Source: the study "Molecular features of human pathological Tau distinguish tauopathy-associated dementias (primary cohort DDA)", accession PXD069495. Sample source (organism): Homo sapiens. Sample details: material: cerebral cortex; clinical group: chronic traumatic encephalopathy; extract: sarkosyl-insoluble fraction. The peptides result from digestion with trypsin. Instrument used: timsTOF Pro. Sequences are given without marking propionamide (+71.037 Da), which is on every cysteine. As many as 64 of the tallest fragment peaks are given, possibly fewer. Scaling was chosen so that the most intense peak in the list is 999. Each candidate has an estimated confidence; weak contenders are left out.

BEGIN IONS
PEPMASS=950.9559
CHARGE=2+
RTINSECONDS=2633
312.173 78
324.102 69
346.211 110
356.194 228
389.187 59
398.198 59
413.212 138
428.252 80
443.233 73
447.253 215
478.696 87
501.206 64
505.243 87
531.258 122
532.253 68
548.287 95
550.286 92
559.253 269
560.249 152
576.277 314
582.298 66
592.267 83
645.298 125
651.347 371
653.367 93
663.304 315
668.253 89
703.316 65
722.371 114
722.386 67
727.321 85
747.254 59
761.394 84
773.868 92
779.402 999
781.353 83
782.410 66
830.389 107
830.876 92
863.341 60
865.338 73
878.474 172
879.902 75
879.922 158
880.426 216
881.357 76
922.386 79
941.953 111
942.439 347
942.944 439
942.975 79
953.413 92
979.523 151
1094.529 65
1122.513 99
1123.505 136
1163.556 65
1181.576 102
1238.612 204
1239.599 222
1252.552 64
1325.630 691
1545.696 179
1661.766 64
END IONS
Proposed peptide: AAVNGYSGSDTVGAGFTQAK (confident)
Mods: none
Monoisotopic mass: 1899.8963 Da
Share of listed intensity explained: 70%
Backbone bonds with an ion: 15 of 19
Source protein: Heat shock 70 kDa protein 12A (HSPA12A, O43301)
Protein positions: 261-280
Species: Homo sapiens
What each peak is: 346.211 = y3, 356.194 = b4, 413.212 = b5, 447.253 = y4, 548.287 = a6, 559.253 = b6-NH3, 576.277 = b6, 582.298 = y12-H2O^2, 645.298 = b7-H2O, 651.347 = y6, 663.304 = b7, 703.316 = b8-NH3, 722.386 = y7, 761.394 = y8-H2O, 779.402 = y8, 830.389 = y17^2, 878.474 = y9, 879.922 = y18^2, 880.426 = y18^2 isotope, 922.386 = b10, 941.953 = p-H2O^2, 942.439 = p-NH3^2, 942.944 = p-NH3^2 isotope, 979.523 = y10, 1094.529 = y11, 1122.513 = b12, 1163.556 = y12-H2O, 1181.576 = y12, 1238.612 = y13, 1325.630 = y14, 1545.696 = y16